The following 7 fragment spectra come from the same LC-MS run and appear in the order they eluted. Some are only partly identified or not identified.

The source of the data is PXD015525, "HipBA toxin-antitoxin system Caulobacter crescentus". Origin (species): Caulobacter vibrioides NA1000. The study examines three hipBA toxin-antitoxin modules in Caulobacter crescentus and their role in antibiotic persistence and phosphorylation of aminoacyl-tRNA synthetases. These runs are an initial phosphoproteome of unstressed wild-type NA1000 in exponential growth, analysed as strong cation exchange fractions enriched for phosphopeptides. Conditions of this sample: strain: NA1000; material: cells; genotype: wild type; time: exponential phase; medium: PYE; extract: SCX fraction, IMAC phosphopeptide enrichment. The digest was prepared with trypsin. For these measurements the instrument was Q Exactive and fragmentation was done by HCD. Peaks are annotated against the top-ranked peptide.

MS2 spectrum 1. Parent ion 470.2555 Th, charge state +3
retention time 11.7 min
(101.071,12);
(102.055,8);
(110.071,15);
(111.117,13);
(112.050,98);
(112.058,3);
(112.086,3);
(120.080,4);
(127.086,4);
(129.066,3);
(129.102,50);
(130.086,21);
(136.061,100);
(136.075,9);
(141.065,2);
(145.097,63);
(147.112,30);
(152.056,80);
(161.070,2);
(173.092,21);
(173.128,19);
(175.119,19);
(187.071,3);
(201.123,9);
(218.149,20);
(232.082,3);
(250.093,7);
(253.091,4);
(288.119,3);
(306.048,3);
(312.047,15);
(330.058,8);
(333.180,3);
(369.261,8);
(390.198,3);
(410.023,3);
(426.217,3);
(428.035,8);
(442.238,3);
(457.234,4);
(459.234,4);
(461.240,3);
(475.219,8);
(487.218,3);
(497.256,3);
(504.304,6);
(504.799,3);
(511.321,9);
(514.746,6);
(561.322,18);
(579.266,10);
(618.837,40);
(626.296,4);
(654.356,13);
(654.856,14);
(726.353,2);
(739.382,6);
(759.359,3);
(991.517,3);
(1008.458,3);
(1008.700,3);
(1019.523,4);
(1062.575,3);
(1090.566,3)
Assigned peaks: 147.112 (y1 +K), 218.149 (y2 +A), 511.321 (y5 +PPV), 504.304 (y10^2+), 561.322 (y11^2+ +N), 618.837 (y12^2+ +D), 654.356 (y13^2+ +A), 173.092 (b2 +TA), 288.119 (b3 +D), 129.102 (y1-H2O), 130.086 (y1-NH3), 201.123 (y2-NH3), 145.097 (a2), 112.086 (immonium R-NH3), 654.856 (y13^2+ iso1)
Top candidate: TADNAARPTPPVAK (very high)
Molecular formula: C60H101N19O20
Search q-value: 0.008

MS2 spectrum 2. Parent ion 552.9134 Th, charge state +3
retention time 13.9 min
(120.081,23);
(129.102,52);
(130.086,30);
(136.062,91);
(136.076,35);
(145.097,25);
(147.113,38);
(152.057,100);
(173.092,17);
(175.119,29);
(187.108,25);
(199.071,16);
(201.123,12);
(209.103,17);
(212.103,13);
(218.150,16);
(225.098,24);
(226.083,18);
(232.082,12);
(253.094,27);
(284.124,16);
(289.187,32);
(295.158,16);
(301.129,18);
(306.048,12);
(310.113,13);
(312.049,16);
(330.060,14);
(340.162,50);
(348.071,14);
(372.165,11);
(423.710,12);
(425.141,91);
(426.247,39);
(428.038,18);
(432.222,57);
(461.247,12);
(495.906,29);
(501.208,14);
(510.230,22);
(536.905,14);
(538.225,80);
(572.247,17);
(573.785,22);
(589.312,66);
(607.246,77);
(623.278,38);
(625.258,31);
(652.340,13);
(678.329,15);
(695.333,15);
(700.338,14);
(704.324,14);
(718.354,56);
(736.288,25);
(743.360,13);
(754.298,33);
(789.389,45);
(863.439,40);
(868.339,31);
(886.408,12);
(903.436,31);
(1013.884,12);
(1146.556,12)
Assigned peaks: 147.113 (y1 +K), 218.150 (y2 +A), 289.187 (y3 +A), 145.097 (y3^2+), 426.247 (y4 +H), 589.312 (y5 +Y), 295.158 (y5^2+), 718.354 (y6 +E), 789.389 (y7 +A), 903.436 (y8 +N), 253.094 (b2 +(fo)-SH), 310.113 (b3 +G), 425.141 (b4 +D), 538.225 (b5 +L), 625.258 (b6 +S), 754.298 (b7 +E), 868.339 (b8 +N), 129.102 (y1-H2O), 130.086 (y1-NH3), 201.123 (y2-NH3), 700.338 (y6-H2O), 886.408 (y8-NH3), 607.246 (b6-H2O), 736.288 (b7-H2O), 225.098 (a2), 510.230 (a5), 209.103 (int. HA), 301.129 (int. YH), 372.165 (int. YHA), 501.208 (int. AEYH), 136.076 (immonium Y)
Top candidate: (fo)-SHGDLSENAEYHAAK (high)
Molecular formula: C69H101N21O27
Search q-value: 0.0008

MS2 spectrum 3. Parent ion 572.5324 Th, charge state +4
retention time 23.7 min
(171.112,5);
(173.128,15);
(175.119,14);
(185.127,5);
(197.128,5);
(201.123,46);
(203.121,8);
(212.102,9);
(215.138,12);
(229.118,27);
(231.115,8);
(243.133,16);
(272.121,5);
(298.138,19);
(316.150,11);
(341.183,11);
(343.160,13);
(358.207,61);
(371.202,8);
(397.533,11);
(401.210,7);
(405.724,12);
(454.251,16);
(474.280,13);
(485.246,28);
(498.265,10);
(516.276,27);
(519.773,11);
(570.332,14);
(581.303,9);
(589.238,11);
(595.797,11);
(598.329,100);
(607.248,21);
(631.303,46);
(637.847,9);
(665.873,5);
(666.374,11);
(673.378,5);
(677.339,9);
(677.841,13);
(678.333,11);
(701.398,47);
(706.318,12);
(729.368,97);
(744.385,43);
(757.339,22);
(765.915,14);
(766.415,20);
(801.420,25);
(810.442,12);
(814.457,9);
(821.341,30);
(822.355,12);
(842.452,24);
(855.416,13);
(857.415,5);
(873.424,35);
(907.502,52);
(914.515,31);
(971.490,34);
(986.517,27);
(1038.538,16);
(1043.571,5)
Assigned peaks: 673.378 (y6), 810.442 (y7 +H), 405.724 (y7^2+), 907.502 (y8 +P), 454.251 (y8^2+), 1038.538 (y9 +M), 519.773 (y9^2+), 677.339 (y12^2+ +DTV), 607.248 (b5), 706.318 (b6 +V), 821.341 (b7 +D), 201.123 (y2-NH3), 589.238 (b5-H2O), 757.339 (b7-CH4SO), 677.841 (y12^2+ iso1)
Top candidate: ERM(ox)SSVDIDTVMPHDLINAK (high)
Molecular formula: C95H159N27O34S2
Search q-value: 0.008

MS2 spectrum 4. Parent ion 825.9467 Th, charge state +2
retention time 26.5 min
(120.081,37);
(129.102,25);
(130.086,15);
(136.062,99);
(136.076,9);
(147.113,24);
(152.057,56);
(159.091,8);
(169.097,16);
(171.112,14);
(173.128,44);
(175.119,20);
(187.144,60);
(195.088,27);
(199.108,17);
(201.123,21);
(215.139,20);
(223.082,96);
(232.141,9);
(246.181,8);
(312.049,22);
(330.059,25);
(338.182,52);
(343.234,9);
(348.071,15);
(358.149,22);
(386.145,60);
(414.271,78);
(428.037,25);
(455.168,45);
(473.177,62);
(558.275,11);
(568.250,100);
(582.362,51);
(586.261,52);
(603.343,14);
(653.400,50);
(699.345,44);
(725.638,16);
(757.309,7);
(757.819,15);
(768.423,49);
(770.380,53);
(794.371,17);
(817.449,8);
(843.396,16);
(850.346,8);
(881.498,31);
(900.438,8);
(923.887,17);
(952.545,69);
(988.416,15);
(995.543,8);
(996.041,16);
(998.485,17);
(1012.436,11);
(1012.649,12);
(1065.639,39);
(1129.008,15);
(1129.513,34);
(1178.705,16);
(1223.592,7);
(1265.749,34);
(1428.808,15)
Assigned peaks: 147.113 (y1 +K), 246.181 (y2 +V), 414.271 (y4 +PA), 582.362 (y6 +PA), 653.400 (y7 +A), 768.423 (y8 +D), 881.498 (y9 +I), 952.545 (y10 +A), 1065.639 (y11 +L), 1178.705 (y12 +L), 1265.749 (y13 +S), 1428.808 (y14 +Y), 223.082 (b2 +(fo)-GH), 386.145 (b3 +Y), 473.177 (b4 +S), 586.261 (b5 +L), 699.345 (b6 +L), 770.380 (b7 +A), 998.485 (b9 +ID), 129.102 (y1-H2O), 130.086 (y1-NH3), 455.168 (b4-H2O), 568.250 (b5-H2O), 195.088 (a2), 358.149 (a3), 169.097 (int. AP), 171.112 (int. AV), 173.128 (int. SL-CO), 201.123 (int. SL), 136.076 (immonium Y)
Top candidate: (fo)-GHYSLLAIDAPAPAVK (high)
Molecular formula: C76H119N19O22
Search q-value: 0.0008

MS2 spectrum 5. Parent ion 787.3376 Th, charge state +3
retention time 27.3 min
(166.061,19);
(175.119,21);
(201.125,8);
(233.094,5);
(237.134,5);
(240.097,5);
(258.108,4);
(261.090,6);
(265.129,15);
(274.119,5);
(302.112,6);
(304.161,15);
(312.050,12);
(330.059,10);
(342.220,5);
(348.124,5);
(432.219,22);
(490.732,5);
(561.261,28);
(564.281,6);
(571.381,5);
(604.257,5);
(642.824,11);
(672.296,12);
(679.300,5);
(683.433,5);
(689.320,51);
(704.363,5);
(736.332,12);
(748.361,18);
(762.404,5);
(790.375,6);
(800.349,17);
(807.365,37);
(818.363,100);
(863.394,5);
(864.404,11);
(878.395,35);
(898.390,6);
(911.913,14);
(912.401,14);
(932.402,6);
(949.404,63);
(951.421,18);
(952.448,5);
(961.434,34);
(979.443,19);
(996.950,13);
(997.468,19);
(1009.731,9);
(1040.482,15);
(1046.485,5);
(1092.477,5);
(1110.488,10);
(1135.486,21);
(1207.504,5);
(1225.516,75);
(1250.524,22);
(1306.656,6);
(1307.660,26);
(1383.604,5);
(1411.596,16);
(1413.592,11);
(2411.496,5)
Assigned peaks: 175.119 (y1 +R), 304.161 (y2 +E), 432.219 (y3 +Q), 561.261 (y4 +E), 689.320 (y5 +Q), 818.363 (y6 +E), 949.404 (y7 +M), 1135.486 (y8 +W), 1250.524 (y9 +D), 564.281 (b5), 679.300 (b6 +D), 736.332 (b7 +G), 807.365 (b8 +A), 878.395 (b9 +A), 979.443 (b10 +T), 1110.488 (b11 +M), 1225.516 (b12 +D), 1411.596 (b13 +W), 672.296 (y5-NH3), 800.349 (y6-H2O), 961.434 (b10-H2O), 1092.477 (b11-H2O), 1207.504 (b12-H2O), 604.257 (b12-H2O^2+), 1383.604 (a13), 233.094 (int. TM), 237.134 (int. VH), 240.097 (int. EQ-H2O), 258.108 (int. EQ), 261.090 (int. ME), 274.119 (int. DW-CO), 302.112 (int. DW), 348.124 (int. TMD)
Top candidate: (fo)-IGEVHDGAATMDWMEQEQER (low)

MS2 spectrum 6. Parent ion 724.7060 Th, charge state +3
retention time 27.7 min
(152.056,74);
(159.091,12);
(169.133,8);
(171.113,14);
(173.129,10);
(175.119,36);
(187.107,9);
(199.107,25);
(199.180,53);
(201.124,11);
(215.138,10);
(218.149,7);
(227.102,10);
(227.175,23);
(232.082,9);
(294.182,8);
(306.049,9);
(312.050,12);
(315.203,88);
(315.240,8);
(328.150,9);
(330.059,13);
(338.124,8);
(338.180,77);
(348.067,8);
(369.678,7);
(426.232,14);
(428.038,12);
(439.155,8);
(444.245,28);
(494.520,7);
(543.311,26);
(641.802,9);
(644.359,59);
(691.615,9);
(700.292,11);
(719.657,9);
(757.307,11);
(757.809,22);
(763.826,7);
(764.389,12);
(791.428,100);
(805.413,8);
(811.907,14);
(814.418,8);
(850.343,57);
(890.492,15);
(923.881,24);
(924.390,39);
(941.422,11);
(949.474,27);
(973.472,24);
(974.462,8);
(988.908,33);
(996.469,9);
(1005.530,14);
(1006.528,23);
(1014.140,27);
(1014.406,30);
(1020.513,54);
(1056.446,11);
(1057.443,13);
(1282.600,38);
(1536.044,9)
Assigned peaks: 218.149 (y2 +AK), 315.203 (y3 +P), 444.245 (y4 +E), 543.311 (y5 +V), 644.359 (y6 +T), 791.428 (y7 +F), 890.492 (y8 +V), 1005.530 (y9 +D), 973.472 (y19^2+), 227.175 (b2 +LL), 764.389 (b7), 949.474 (b10 +GGA), 1020.513 (b11 +A), 1282.600 (b13 +FD), 641.802 (b13^2+), 201.124 (y2-NH3), 426.232 (y4-H2O), 814.418 (y16-NH3^2+), 199.180 (a2), 199.107 (int. EP-CO), 227.102 (int. EP), 439.155 (int. DEGH)
Top candidate: LLDEGHVGGAAFDVFTVEPAK (moderate) or LLDEGHVGGAAFDVFVTEPAK (very low)
Different peptides fit this precursor.

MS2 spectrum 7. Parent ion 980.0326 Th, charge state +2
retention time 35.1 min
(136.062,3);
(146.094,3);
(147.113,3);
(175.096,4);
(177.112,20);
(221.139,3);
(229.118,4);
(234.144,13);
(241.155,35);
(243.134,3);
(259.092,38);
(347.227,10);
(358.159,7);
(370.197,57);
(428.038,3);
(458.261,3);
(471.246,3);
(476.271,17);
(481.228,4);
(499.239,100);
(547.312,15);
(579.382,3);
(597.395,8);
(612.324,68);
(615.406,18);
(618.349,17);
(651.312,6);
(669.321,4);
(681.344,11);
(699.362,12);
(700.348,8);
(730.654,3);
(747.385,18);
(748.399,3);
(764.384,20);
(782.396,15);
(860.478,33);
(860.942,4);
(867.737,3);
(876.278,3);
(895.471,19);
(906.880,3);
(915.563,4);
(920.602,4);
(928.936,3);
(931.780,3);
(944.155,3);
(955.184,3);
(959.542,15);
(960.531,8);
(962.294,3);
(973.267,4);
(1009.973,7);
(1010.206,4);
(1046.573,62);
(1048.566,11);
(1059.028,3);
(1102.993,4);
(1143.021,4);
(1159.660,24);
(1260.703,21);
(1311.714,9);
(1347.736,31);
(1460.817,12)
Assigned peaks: 147.113 (y1 +K), 234.144 (y2 +S), 347.227 (y3 +L), 476.271 (y4 +E), 547.312 (y5 +A), 618.349 (y6 +A), 747.385 (y7 +E), 860.478 (y8 +L), 959.542 (y9 +V), 1046.573 (y10 +S), 1159.660 (y11 +L), 1260.703 (y12 +T), 1347.736 (y13 +S), 1460.817 (y14 +L), 241.155 (b2 +(fo)-LV), 370.197 (b3 +E), 499.239 (b4 +E), 612.324 (b5 +L), 699.362 (b6 +S), 458.261 (y4-H2O), 481.228 (b4-H2O), 681.344 (b6-H2O), 782.396 (b7-H2O), 895.471 (b8-H2O), 471.246 (a4), 229.118 (int. VE), 243.134 (int. EL), 259.092 (int. EE), 358.159 (int. VEE)
Top candidate: (fo)-LVEELSTLSVLEAAELSK (high)
Molecular formula: C86H147N19O32
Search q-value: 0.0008